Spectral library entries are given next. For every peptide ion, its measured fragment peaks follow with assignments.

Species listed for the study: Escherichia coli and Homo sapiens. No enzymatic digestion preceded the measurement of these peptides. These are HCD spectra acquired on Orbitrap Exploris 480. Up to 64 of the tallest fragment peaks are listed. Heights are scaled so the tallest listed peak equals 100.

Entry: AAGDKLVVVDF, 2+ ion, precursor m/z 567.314
110.071(9) 115.087(21)(a(2)) 120.081(70)(imm(F)) 129.102(26) 136.076(6) 143.081(16)(b(2))
166.086(100)(y(1)) 169.097(4) 171.149(8)(internal VV-CO) 175.088(4) 183.150(3) 187.107(8)(internal VD-CO)
199.144(10)(internal VV) 200.071(5) 213.160(3)(internal LV) 215.103(27)(internal VD) 217.098(3) 221.092(10)
235.108(25) 245.094(3) 246.076(19) 263.103(17)(y(2)-H2O) 281.113(84)(y(2)) 301.152(3)(internal GDK)
312.229(3)(internal LVV) 314.171(3)(internal VVD) 315.131(7)(b(4)) 372.190(3)(internal AGDK) 380.179(5)(y(3)) 414.242(4)
440.326(5)(internal KLVV) 443.225(11)(b(5)) 467.261(3) 485.287(3) 513.304(12) 528.319(5)
538.298(14)(b(6)-H2O) 539.394(3) 542.294(9) 555.349(3) 556.308(33)(b(6)) 584.349(10)
610.357(6) 612.371(17) 627.382(10)(a(7)) 637.370(7)(b(7)-H2O) 641.369(4) 654.416(4)
655.378(83)(b(7)) 683.409(10) 709.429(7) 711.441(9) 726.451(10)(a(8)) 736.438(5)(b(8)-H2O)
754.446(96)(b(8)) 770.418(4) 782.467(4) 808.488(4) 825.515(3)(a(9)) 826.469(13)
853.515(25)(b(9)) 869.476(5) 968.541(15)(b(10)) 991.553(4)(y(9))
How sure: secure, 99%